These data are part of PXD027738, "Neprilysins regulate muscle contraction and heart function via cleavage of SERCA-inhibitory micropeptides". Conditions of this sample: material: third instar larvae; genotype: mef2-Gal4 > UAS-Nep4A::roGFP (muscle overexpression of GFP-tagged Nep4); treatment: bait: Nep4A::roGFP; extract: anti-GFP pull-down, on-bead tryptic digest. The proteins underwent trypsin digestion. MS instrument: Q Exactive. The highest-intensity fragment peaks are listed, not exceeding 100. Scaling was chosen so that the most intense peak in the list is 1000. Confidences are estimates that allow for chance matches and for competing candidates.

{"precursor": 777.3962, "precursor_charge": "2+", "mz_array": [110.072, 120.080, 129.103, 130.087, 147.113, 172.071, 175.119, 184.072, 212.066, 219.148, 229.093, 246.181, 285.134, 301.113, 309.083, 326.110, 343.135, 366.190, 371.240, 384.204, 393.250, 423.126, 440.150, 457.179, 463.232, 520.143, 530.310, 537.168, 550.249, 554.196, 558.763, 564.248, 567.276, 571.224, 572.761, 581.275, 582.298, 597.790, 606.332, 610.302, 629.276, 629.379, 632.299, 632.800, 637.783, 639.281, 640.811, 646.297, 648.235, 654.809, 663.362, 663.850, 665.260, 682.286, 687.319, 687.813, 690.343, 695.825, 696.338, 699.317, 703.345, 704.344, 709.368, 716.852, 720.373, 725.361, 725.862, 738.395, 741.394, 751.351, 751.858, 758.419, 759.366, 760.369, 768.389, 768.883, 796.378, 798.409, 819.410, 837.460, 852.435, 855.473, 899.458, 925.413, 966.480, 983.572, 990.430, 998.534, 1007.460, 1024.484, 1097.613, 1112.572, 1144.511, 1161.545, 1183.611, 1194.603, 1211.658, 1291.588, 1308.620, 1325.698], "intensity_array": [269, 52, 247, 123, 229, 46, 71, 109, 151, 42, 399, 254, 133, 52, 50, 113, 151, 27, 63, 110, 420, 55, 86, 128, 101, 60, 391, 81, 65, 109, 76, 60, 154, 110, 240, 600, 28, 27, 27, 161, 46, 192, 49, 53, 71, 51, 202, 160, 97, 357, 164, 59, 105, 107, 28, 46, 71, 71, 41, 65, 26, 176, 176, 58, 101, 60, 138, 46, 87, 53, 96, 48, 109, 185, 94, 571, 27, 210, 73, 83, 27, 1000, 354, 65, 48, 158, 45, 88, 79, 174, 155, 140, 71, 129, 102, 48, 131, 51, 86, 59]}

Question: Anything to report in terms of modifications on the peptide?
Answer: No, there is none to report.

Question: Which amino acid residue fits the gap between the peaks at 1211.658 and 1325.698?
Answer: Taking the difference yields 114.040, in agreement with asparagine (N), residue mass 114.043.

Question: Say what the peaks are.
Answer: 855.473 is y7, 581.275 is b10²⁺, 768.883 is p-NH3²⁺, 393.250 is y3, 229.093 is b2, 530.310 is y4, 654.809 is b11²⁺, 110.072 is Imm-H, 246.181 is y2, 129.103 is y1-H2O, 572.761 is b10-NH3²⁺, 147.113 is y1, 629.379 is y5, 709.368 is internal PEVHFV, 704.344 is b12²⁺, 1024.484 is b9, 610.302 is internal PEVHF, 646.297 is b11-NH3²⁺, 983.572 is y8, 1097.613 is y9, 343.135 is b3, 212.066 is b2-NH3, 285.134 is internal HF, 1211.658 is y10, 1161.545 is b10, 457.179 is b4, 130.087 is y1-NH3, 326.110 is b3-NH3, 571.224 is b5, 384.204 is internal VHF, 554.196 is b5-NH3, 682.286 is b6-NH3, 720.373 is y12²⁺, 463.232 is internal PEVH, 768.389 is p-H2O²⁺, 741.394 is y6-NH3, 440.150 is b4-NH3, 1308.620 is b11, 837.460 is y7-H2O, 1007.460 is b9-NH3, 695.825 is b12-NH3²⁺, 1144.511 is b10-NH3, 925.413 is b8, 699.317 is b6, 1325.698 is y11, 120.080 is Imm-F, 1291.588 is b11-NH3, 758.419 is y6, 606.332 is y10²⁺, 796.378 is b7

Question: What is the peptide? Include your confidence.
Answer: NNNNNKPEVHFVK, probability 0.99

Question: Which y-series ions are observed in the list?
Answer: y1, y2, y3, y4, y5, y6, y7, y8, y9, y10, y11 and y12.

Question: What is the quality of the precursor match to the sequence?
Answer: Compared with the calculated m/z (777.3946), the error amounts to +2.1 ppm.

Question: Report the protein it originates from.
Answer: FI02846p (TwdlB-RA, B5RII9), residues 225 to 237 (not unique: other genes encoding it, 5).

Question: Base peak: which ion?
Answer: m/z 855.473 corresponds to y7, i.e. the last 7 residues (PEVHFVK), charge 1+.